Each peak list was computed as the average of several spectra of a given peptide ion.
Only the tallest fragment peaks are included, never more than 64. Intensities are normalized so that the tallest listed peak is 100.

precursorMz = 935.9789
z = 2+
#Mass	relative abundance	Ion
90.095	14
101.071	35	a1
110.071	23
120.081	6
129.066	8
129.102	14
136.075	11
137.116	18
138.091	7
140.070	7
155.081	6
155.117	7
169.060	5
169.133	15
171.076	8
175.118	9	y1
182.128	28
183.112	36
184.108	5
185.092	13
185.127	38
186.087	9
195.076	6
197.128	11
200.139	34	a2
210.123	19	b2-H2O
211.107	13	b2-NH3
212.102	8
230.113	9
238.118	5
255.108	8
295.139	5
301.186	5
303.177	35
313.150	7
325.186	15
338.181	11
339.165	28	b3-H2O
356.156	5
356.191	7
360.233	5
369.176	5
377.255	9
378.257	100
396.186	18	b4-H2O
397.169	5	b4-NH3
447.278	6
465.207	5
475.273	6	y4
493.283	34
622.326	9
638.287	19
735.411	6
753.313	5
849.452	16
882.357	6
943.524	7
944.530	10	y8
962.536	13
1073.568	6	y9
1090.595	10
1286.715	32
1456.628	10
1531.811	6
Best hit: QVQ[Deamidated]GSTPVQ[Deamidated]LNLENGK[Deamidated]R (0.35); Q[Deamidated]VQGSTPVQ[Deamidated]LNLENGK[Deamidated]R (0.20); QVQGSTPVQ[Deamidated]LN[Deamidated]LENGK[Deamidated]R (0.10); QVQGSTPVQLN[Deamidated]LEN[Deamidated]GK[Deamidated]R (0.05)

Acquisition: Sample source (organism): Escherichia coli. Dissociation method: HCD.